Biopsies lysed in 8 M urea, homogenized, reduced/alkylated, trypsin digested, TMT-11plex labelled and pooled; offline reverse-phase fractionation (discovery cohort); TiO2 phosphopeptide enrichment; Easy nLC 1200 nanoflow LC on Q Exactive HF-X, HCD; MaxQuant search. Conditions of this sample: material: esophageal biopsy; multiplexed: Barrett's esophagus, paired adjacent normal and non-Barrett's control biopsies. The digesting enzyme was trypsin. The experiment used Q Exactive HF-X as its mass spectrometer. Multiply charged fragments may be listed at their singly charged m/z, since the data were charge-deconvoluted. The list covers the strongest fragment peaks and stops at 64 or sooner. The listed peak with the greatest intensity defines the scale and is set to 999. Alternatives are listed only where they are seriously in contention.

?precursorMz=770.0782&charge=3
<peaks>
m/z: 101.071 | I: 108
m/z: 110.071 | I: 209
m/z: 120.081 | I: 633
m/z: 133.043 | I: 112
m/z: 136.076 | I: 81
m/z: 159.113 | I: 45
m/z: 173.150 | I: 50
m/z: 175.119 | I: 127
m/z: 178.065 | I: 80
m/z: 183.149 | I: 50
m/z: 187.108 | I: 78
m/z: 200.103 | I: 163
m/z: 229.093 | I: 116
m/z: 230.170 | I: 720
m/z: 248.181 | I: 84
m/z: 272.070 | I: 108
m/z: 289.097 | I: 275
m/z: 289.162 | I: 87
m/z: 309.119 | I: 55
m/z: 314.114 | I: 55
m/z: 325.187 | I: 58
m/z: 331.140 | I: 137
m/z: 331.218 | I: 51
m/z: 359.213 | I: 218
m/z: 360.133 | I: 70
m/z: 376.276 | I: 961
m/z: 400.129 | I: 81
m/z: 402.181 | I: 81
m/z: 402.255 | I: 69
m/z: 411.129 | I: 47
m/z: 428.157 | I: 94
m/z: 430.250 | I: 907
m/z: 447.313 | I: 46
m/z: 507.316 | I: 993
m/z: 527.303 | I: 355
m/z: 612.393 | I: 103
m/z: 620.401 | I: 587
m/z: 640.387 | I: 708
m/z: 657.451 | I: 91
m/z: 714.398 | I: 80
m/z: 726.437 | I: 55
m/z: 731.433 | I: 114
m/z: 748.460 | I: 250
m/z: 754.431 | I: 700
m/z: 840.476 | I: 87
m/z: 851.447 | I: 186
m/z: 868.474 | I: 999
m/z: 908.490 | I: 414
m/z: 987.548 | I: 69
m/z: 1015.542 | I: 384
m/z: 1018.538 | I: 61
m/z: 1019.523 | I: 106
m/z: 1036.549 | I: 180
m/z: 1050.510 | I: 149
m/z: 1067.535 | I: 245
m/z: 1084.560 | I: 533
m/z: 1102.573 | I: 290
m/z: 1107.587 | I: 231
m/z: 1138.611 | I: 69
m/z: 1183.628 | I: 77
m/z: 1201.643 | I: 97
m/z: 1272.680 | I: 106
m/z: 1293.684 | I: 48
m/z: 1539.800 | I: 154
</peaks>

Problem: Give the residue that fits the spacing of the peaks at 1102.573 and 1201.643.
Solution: A gap of 99.070 fits valine (V), residue mass 99.068.

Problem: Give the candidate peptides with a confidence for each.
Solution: [+229.1629]-EAPLNNFSVAQC[+57.0215]QLMK[+229.1629] (prob. 99%)

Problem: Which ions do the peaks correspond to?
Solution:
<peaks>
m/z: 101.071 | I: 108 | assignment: Q immonium
m/z: 110.071 | I: 209 | assignment: n/a
m/z: 120.081 | I: 633 | assignment: F immonium
m/z: 133.043 | I: 112 | assignment: C(cam) immonium
m/z: 136.076 | I: 81 | assignment: n/a
m/z: 159.113 | I: 45 | assignment: internal SV-CO
m/z: 173.150 | I: 50 | assignment: n/a
m/z: 175.119 | I: 127 | assignment: n/a
m/z: 178.065 | I: 80 | assignment: n/a
m/z: 183.149 | I: 50 | assignment: n/a
m/z: 187.108 | I: 78 | assignment: internal SV
m/z: 200.103 | I: 163 | assignment: internal AQ
m/z: 229.093 | I: 116 | assignment: internal NN
m/z: 230.170 | I: 720 | assignment: tag ion
m/z: 248.181 | I: 84 | assignment: n/a
m/z: 272.070 | I: 108 | assignment: n/a
m/z: 289.097 | I: 275 | assignment: internal QC[+57.0215]
m/z: 289.162 | I: 87 | assignment: n/a
m/z: 309.119 | I: 55 | assignment: n/a
m/z: 314.114 | I: 55 | assignment: n/a
m/z: 325.187 | I: 58 | assignment: internal PLN
m/z: 331.140 | I: 137 | assignment: n/a
m/z: 331.218 | I: 51 | assignment: a1+
m/z: 359.213 | I: 218 | assignment: b1+
m/z: 360.133 | I: 70 | assignment: internal AQC[+57.0215]
m/z: 376.276 | I: 961 | assignment: y1+
m/z: 400.129 | I: 81 | assignment: n/a
m/z: 402.181 | I: 81 | assignment: internal C[+57.0215]QL
m/z: 402.255 | I: 69 | assignment: a2+
m/z: 411.129 | I: 47 | assignment: n/a
m/z: 428.157 | I: 94 | assignment: n/a
m/z: 430.250 | I: 907 | assignment: b2+
m/z: 447.313 | I: 46 | assignment: n/a
m/z: 507.316 | I: 993 | assignment: y2+
m/z: 527.303 | I: 355 | assignment: b3+
m/z: 612.393 | I: 103 | assignment: a4+
m/z: 620.401 | I: 587 | assignment: y3+
m/z: 640.387 | I: 708 | assignment: b4+
m/z: 657.451 | I: 91 | assignment: n/a
m/z: 714.398 | I: 80 | assignment: n/a
m/z: 726.437 | I: 55 | assignment: a5+
m/z: 731.433 | I: 114 | assignment: y4-NH3+
m/z: 748.460 | I: 250 | assignment: y4+
m/z: 754.431 | I: 700 | assignment: b5+
m/z: 840.476 | I: 87 | assignment: a6+
m/z: 851.447 | I: 186 | assignment: b6-NH3+
m/z: 868.474 | I: 999 | assignment: b6+
m/z: 908.490 | I: 414 | assignment: y5+
m/z: 987.548 | I: 69 | assignment: a7+
m/z: 1015.542 | I: 384 | assignment: b7+
m/z: 1018.538 | I: 61 | assignment: n/a
m/z: 1019.523 | I: 106 | assignment: y6-NH3+
m/z: 1036.549 | I: 180 | assignment: y6+
m/z: 1050.510 | I: 149 | assignment: n/a
m/z: 1067.535 | I: 245 | assignment: n/a
m/z: 1084.560 | I: 533 | assignment: b8-H2O+
m/z: 1102.573 | I: 290 | assignment: b8+
m/z: 1107.587 | I: 231 | assignment: y7+
m/z: 1138.611 | I: 69 | assignment: n/a
m/z: 1183.628 | I: 77 | assignment: b9-H2O+
m/z: 1201.643 | I: 97 | assignment: b9+
m/z: 1272.680 | I: 106 | assignment: b10+
m/z: 1293.684 | I: 48 | assignment: y9+
m/z: 1539.800 | I: 154 | assignment: n/a
</peaks>